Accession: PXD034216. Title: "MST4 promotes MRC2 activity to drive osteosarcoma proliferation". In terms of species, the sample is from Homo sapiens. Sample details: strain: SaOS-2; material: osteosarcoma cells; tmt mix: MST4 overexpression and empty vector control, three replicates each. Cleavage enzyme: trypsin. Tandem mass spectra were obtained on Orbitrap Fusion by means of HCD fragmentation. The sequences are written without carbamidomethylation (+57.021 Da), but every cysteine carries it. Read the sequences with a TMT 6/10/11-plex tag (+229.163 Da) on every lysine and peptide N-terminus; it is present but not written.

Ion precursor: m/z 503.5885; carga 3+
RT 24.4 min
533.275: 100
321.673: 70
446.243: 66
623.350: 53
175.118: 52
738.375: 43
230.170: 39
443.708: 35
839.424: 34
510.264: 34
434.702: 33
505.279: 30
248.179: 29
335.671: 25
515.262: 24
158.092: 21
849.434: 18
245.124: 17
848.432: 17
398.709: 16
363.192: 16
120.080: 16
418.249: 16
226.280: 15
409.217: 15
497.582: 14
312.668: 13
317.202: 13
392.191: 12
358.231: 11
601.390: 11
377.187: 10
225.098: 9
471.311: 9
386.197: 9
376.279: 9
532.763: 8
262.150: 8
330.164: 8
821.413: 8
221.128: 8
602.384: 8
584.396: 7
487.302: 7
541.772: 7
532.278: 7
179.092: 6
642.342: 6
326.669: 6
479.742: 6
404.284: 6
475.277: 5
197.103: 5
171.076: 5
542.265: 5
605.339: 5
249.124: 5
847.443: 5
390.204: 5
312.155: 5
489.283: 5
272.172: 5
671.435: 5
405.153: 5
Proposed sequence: SESHTDLTFSR, probability 0.99
Elemental formula: C61[13C]4H102N17[15N]O23
Theoretical neutral mass: 1507.7470 Da
Mass error: -2.2 ppm
Bond coverage: 10 of 10
Taxon: Homo sapiens
Residues whose order the peaks leave open: none
Fragment ions: imm F = 120.080, y1-NH3 = 158.092, y1 = 175.118, SH-CO internal = 197.103, TF-CO internal = 221.128, SH internal = 225.098, cleaved tag = 230.170, y2-NH3 = 245.124, TF internal = 249.124, y2 = 262.150, TDL-H2O internal = 312.155, b1 = 317.202, b4-H2O++ = 326.669, TDL internal = 330.164, b4++ = 335.671, b5-H2O++ = 377.187, b5++ = 386.197, y3-NH3 = 392.191, y3 = 409.217, a2 = 418.249, b6-H2O++ = 434.702, b6++ = 443.708, b2 = 446.243, y8-H2O++ = 479.742, prec-H2O+++ = 497.582, a3 = 505.279, y4 = 510.264, b3-H2O = 515.262, b3 = 533.275, b8-H2O++ = 541.772, y5-H2O = 605.339, y5 = 623.350, y6 = 738.375, y7-H2O = 821.413, y7 = 839.424